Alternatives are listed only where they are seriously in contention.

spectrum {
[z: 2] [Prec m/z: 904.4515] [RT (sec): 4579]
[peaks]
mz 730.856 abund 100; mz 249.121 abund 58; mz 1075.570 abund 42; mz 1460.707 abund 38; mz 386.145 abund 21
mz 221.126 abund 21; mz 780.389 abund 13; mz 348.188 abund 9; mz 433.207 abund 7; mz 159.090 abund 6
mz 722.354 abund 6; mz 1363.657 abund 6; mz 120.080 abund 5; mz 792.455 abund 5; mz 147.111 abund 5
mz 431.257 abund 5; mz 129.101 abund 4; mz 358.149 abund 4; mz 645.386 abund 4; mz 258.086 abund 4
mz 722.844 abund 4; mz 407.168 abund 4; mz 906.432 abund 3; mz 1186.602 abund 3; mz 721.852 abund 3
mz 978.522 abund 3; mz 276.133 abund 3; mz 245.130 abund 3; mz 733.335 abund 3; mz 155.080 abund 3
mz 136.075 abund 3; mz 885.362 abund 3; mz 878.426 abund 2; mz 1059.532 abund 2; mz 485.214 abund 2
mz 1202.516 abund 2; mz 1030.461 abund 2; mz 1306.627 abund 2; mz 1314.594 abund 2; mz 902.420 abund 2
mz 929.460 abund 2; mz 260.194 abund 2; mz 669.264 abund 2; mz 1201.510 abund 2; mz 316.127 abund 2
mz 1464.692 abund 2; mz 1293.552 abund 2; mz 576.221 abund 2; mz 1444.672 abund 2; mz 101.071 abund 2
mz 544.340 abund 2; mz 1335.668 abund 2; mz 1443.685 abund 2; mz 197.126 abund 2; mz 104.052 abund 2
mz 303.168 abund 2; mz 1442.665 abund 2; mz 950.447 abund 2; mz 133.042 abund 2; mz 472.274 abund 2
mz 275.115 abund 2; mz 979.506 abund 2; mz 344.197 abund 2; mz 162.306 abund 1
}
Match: TFVPGCQPGEFTLGNIK - firm, 99%
Elemental formula: C82H126N20O24S; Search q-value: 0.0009; Protein match: Neutrophil gelatinase-associated lipocalin (LCN2, P80188); Protein positions: 102-118
Peak assignments: 730.856: y14^2 | 249.121: b2 | 1075.570: y10 | 1460.707: y14 | 386.145: PGCQ internal | 221.126: a2 | 780.389: y15^2 | 348.188: b3 | 1363.657: y13 | 120.080: imm F | 792.455: y7 | 147.111: y1 | 431.257: y4 | 129.101: y1-18 | 645.386: y6 | 258.086: PGC internal | 1186.602: y11-17 | 721.852: y14-18^2 | 978.522: y9 | 155.080: PG internal | 1306.627: y12 | 260.194: y2 | 101.071: imm Q | 544.340: y5 | 1443.685: y14-17 | 197.126: VP internal

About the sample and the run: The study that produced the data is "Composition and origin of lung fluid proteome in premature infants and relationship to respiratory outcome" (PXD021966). The specimen is from Homo sapiens. Proteolysis: trypsin. MS instrument: Q Exactive | fragmentation: HCD.